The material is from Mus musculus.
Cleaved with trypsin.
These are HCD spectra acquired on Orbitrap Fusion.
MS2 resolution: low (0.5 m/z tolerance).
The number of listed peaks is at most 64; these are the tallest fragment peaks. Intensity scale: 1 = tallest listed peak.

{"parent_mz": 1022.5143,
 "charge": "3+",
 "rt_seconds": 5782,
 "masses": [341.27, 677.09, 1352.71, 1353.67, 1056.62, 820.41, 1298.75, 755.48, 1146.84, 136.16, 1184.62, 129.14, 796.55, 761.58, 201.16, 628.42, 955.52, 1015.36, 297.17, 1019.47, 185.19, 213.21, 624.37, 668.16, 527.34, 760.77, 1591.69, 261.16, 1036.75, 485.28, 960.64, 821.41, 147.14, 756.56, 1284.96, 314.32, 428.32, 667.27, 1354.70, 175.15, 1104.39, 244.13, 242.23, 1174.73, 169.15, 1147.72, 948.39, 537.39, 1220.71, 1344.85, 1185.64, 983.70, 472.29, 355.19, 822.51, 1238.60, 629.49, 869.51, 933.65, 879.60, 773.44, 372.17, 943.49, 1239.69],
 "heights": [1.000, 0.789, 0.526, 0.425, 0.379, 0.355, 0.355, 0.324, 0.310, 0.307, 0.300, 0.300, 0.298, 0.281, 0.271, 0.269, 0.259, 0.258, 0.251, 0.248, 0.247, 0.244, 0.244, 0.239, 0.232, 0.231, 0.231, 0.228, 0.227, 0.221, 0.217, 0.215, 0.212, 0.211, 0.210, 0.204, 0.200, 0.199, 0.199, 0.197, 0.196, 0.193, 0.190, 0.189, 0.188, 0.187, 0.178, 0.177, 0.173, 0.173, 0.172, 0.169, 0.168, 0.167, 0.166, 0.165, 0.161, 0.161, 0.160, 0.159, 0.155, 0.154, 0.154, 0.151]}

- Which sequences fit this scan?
  SLLNVYDQQLQQDPAPAQTSIMSYLNK, almost certain

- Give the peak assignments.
  - y1, 147.14
- y2, 261.16
- y4, 537.39
- y5, 624.37
- y6, 755.48
- y8, 955.52
- y9, 1056.62
- y10, 1184.62
- y11++, 628.42
- y12, 1352.71
- y12++, 677.09
- b2, 201.16
- b3, 314.32
- b4, 428.32
- b5, 527.34
- b10, 1174.73
- b13++, 773.44
- y1-H2O, 129.14
- y2-NH3, 244.13
- y11-NH3, 1238.60
- immonium Y, 136.16
- y10 M+1, 1185.64
- y11-NH3 M+1, 1239.69
- y12 M+1, 1353.67

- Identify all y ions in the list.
  y1, y2, y4, y5, y6, y8, y9, y10, y11 and y12.

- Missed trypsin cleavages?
  Zero.

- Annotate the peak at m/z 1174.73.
  That peak, m/z 1174.73, is b10: the first 10 residues (SLLNVYDQQL), charge 1+.